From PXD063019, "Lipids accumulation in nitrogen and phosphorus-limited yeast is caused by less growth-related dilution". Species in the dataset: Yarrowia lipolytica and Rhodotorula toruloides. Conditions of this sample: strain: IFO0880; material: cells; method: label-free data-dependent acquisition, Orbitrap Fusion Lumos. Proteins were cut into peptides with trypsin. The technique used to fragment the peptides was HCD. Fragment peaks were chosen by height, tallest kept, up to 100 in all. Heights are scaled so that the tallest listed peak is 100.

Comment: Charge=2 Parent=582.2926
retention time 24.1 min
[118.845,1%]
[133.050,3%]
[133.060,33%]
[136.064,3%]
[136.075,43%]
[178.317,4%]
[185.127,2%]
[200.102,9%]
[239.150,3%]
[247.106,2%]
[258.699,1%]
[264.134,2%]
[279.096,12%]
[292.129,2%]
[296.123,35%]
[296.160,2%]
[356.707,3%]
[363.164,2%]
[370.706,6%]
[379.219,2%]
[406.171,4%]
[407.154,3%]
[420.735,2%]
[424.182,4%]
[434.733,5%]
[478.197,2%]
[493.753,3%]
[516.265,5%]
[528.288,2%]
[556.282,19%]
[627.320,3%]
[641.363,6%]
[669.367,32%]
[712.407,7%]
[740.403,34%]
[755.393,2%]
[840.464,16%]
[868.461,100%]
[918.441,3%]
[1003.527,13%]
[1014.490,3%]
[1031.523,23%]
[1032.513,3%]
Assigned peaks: {"133.06": "y1 +N", "296.12": "y2 +Y", "424.18": "y3 +Q", "556.28": "b5", "669.37": "b6 +I", "740.40": "b7 +A", "370.71": "b7 2+", "868.46": "b8 +Q", "434.73": "b8 2+", "1031.52": "b9 +Y", "516.27": "b9 2+", "279.10": "y2-NH3", "406.17": "y3-H2O", "407.15": "y3-NH3", "239.15": "b2-NH3", "1014.49": "b9-NH3", "528.29": "a5", "712.41": "a7", "840.46": "a8", "1003.53": "a9", "185.13": "internal IA", "200.10": "internal AQ", "264.13": "internal QY-CO", "292.13": "internal QY", "363.16": "internal AQY", "136.08": "Imm-Y"}
Candidates:
1. VRNGEIAQYN, confident
Modified residues: none | Formula: C49H78N16O17 | Calculated monoisotopic mass: 1162.5731 Da | Precursor mass error: -2.1 ppm | Share of listed intensity explained: 90% | Bonds covered: 5 of 9 | Measured neutral mass: 1162.571 Da | Termini: one end was not made by the enzyme | Order not fixed by the main ion series: V1-E5